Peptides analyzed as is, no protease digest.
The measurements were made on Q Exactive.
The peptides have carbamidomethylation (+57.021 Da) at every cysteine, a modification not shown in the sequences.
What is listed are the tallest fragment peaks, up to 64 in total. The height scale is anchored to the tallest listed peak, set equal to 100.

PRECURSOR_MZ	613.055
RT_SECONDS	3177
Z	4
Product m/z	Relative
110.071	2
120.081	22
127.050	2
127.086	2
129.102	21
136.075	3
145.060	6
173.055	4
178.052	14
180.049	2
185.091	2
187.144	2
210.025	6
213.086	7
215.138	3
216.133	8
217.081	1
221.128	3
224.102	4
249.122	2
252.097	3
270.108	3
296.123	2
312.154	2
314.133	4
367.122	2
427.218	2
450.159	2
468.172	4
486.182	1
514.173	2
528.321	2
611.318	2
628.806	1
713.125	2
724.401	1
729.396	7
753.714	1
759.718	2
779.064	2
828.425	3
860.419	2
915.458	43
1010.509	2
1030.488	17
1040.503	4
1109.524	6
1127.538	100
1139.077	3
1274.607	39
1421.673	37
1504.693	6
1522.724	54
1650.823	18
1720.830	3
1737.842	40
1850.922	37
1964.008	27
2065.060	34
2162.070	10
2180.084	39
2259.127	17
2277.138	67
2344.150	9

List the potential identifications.
* DGPDTLLSKTFFPDGEDRPVRS (0.99)

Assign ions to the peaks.
  1127.538 y10
  2277.138 y20
  1522.724 y13
  915.458 y8
  1737.842 y15
  2180.084 y19
  1274.607 y11
  1850.922 y16
  1421.673 y12
  2065.060 y18
  1964.008 y17
  120.081 immonium F
  1650.823 y14
  1030.488 y9
  2259.127 y20-H2O
  2162.070 y19-H2O
  2344.150 b21
  216.133 internal SK
  729.396 y6
  213.086 internal PD
  145.060 a2
  1504.693 y13-H2O
  1109.524 y10-H2O
  314.133 internal PDT
  468.172 b5-H2O
  173.055 b2
  1139.077 y20 2+
  215.138 internal TL
  252.097 b3-H2O
  270.108 b3
  221.128 y4-NH3 2+
  427.218 internal PDTL
  187.144 internal TL-CO
  759.718 y20 3+
  185.091 internal PD-CO
  1010.509 b10-H2O
  367.122 b4-H2O
  514.173 internal PDGED
  249.122 internal TF
  860.419 y15-H2O 2+
  296.123 internal PDT-H2O
  628.806 y11-H2O 2+
  486.182 b5
  217.081 internal DT